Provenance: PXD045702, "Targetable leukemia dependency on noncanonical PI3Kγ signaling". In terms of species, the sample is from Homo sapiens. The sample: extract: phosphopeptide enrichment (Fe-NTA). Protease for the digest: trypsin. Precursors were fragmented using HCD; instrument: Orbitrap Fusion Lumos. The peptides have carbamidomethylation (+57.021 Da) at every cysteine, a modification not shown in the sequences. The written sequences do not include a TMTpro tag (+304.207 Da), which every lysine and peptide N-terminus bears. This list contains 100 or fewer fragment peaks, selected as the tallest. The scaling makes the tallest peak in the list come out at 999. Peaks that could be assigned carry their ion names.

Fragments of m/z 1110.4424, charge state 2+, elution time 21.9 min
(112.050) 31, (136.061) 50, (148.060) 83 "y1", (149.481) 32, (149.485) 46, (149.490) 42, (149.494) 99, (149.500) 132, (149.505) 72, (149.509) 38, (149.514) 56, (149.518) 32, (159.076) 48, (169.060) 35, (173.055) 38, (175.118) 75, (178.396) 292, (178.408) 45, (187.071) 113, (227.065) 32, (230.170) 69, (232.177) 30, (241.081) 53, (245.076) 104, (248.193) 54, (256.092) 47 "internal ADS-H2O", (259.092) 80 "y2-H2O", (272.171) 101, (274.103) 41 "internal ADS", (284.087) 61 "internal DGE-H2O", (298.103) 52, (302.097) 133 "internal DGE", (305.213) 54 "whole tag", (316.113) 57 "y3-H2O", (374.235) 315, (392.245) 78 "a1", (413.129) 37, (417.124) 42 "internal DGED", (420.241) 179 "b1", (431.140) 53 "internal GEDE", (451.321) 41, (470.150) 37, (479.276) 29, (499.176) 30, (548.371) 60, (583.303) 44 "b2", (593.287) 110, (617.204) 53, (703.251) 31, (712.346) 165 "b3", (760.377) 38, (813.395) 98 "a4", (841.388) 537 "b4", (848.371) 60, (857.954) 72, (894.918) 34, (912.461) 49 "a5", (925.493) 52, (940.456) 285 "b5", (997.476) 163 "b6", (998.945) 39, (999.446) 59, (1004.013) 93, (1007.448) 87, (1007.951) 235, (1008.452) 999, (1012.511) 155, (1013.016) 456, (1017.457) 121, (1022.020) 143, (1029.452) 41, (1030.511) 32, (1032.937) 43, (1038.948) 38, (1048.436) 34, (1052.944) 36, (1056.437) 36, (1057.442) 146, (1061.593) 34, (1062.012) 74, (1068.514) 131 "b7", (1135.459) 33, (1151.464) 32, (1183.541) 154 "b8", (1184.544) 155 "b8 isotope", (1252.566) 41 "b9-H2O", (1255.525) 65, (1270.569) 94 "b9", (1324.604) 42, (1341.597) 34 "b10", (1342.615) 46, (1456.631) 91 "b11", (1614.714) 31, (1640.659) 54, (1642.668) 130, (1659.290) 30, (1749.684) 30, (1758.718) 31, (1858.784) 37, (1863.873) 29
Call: DYEEVGADSADGEDEGEE [0.90]
Mods: only the fixed ones | Chemical formula: C83[13C]7H131N19[15N]2O44 | Mass error: -5.9 ppm | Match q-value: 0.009 | Source protein: Tubulin alpha-1C chain (TUBA1C, Q9BQE3) | Observed mass: 2218.870 Da